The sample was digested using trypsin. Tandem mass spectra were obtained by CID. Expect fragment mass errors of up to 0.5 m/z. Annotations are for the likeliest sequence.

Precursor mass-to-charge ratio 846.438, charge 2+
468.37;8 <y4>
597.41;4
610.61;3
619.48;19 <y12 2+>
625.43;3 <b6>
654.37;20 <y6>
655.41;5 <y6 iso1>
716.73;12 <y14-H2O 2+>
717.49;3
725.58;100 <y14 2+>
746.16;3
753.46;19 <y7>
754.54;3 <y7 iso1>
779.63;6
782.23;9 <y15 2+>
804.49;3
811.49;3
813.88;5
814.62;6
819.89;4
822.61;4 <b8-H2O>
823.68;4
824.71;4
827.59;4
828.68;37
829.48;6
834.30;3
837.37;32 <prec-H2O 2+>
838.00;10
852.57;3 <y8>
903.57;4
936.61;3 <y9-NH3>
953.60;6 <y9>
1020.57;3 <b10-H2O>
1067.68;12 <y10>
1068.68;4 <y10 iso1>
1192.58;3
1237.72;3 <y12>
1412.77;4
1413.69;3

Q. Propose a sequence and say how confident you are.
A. ELPDGLNTVVGEHGVR
Probability correct: 99%

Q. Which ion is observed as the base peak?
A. m/z 725.58 = y14 2+; the last 14 residues (PDGLNTVVGEHGVR), charge 2+.

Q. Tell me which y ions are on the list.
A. y4, y6, y7, y8, y9, y10, y12, y14 and y15.